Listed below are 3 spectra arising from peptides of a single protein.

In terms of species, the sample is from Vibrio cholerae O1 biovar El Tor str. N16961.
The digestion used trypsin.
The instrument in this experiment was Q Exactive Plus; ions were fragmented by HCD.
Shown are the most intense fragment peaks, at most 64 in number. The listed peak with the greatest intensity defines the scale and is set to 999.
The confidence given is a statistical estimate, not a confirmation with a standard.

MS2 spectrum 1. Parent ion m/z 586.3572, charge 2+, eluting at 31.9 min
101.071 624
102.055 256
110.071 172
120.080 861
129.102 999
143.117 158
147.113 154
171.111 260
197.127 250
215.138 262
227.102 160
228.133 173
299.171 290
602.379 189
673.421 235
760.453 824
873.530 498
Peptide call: VAQISAASIIAK (prob. 99%)
Peak identities: y1 147.113; y6 602.379; y7 673.421; y8 760.453; y9 873.530; b2 171.111; b3 299.171; y1-H2O 129.102; a2 143.117; imm. Q 101.071

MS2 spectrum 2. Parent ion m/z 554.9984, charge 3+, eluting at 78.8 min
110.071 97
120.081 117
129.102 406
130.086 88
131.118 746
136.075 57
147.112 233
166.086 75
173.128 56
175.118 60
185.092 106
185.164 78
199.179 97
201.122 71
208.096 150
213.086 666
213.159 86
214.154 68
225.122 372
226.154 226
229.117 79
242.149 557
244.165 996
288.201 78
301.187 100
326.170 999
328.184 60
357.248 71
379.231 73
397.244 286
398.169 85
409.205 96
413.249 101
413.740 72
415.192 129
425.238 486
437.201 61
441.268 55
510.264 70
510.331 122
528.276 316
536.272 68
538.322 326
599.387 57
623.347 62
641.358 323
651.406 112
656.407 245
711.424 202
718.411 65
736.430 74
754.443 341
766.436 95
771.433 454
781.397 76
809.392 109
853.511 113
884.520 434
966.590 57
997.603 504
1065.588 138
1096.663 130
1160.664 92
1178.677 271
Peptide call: IQPDLVLIDGNKIPK (prob. 99%)
Peak identities: y1 147.112; y2 244.165; y3 357.248; y5 599.387; y6 656.407; y7 771.433; y8 884.520; y9 997.603; y10 1096.663; y13^2+ 711.424; b2 242.149; y1-H2O 129.102; y1-NH3 130.086; y2-H2O 226.154; y14-H2O^2+ 766.436; b2-NH3 225.122; b4-NH3 437.201; a2 214.154; int(PDL) 326.170; int(DLV) 328.184; int(GNKI) 413.249; int(DGNK) 415.192; int(PDLV) 425.238; int(DLVL) 441.268; int(PDLVL) 538.322; int(PDLVLI) 651.406

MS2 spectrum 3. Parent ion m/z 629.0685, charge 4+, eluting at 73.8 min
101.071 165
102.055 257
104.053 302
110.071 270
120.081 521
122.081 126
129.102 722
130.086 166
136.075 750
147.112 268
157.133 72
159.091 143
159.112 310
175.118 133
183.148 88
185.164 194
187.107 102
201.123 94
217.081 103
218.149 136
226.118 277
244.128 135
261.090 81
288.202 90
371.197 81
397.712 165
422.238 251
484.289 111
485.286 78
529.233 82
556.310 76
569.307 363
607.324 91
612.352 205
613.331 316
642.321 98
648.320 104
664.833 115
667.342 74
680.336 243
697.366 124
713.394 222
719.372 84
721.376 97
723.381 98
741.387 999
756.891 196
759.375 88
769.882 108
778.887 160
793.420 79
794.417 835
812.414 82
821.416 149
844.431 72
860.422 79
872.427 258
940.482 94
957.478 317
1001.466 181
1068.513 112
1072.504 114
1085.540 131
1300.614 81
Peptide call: VIRDQEMEALDKQYPQFGFAK (prob. 99%)
Peak identities: y1 147.112; y2 218.149; y4 422.238; y5 569.307; y6 697.366; y7 794.417; y7^2+ 397.712; y8 957.478; y9 1085.540; y10^2+ 607.324; y11^2+ 664.833; y12^2+ 721.376; y13^2+ 756.891; y14^2+ 821.416; b4 484.289; b6 741.387; b6^2+ 371.197; b7 872.427; b8 1001.466; b9 1072.504; b11 1300.614; b13^2+ 778.887; b14^2+ 860.422; y1-H2O 129.102; y1-NH3 130.086; y2-NH3 201.123; y6-NH3 680.336; y9-NH3 1068.513; y14-H2O^2+ 812.414; b6-H2O 723.381; b13-H2O^2+ 769.882; a2 185.164; a6 713.394; a7 844.431; int(PQ) 226.118; int(DK) 244.128; int(EM) 261.090; int(RDQE) 529.233; imm. Q 101.071; imm. E 102.055; imm. M 104.053; imm. F 120.081; imm. Y 136.075

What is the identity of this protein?
Ribonuclease HII (rnhB, P52021).

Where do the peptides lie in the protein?
IQPDLVLIDGNKIPK (109-123), VAQISAASIIAK (138-149), VIRDQEMEALDKQYPQFGFAK (150-170).

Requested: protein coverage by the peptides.
48 of 206 residues, which is 23%.